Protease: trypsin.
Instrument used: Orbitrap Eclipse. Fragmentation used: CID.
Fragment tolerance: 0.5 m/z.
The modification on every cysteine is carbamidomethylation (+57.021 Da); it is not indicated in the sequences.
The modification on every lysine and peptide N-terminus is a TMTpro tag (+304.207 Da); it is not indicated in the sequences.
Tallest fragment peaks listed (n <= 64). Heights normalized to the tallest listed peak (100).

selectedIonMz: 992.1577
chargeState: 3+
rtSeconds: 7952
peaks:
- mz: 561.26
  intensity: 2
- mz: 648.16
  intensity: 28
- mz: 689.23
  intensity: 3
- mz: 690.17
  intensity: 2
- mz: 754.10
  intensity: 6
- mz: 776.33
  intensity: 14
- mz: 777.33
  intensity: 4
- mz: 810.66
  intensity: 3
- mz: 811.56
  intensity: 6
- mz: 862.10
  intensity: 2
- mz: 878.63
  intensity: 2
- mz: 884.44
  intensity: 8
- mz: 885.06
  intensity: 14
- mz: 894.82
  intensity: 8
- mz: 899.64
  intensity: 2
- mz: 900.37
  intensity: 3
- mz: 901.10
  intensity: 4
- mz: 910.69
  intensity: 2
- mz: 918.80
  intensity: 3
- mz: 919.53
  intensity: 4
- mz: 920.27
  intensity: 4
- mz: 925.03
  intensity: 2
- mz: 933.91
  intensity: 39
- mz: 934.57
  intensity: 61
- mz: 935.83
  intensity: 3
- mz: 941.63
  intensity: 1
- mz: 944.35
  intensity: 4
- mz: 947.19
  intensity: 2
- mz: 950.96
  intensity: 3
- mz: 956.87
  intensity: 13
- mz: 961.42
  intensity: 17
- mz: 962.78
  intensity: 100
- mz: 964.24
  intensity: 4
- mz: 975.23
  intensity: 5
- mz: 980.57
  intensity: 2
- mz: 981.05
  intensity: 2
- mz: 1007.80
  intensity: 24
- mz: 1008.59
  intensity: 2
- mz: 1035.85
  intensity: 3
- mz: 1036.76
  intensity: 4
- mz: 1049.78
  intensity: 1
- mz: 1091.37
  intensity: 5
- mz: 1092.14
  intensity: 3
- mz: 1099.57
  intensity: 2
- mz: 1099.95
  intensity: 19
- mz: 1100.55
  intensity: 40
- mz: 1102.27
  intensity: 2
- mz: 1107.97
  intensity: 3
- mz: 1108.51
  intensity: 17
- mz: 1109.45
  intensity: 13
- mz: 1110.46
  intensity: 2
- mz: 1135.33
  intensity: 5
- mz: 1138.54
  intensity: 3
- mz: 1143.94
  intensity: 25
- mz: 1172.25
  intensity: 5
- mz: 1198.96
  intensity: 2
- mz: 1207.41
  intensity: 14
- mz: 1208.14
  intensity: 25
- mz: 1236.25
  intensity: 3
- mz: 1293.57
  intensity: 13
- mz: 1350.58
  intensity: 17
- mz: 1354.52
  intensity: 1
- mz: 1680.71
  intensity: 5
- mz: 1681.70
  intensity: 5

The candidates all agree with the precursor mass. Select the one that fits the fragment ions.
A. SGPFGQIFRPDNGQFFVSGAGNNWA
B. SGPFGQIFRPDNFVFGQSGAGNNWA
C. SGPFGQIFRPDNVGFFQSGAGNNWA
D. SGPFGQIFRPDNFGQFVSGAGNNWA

Answer B: SGPFGQIFRPDNFVFGQSGAGNNWA.

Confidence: confident
Ions assigned: 561.26 y5+; 689.23 y7+; 776.33 y8+; 961.42 y10+; 1108.51 y11+; 1207.41 y12+; 1354.52 y13+; 1680.71 y16+; 918.80 y17++; 878.63 b6+; 1138.54 b8+; 648.16 b9++; 754.10 b11++; 884.44 b13++; 933.91 b14++; 1007.80 b15++; 1100.55 b17++; 1143.94 b18++; 1172.25 b19++; 1236.25 b21++; 1293.57 b22++; 1350.58 b23++; 944.35 y10-NH3+; 777.33 y8+ isotope; 1109.45 y11+ isotope; 1681.70 y16+ isotope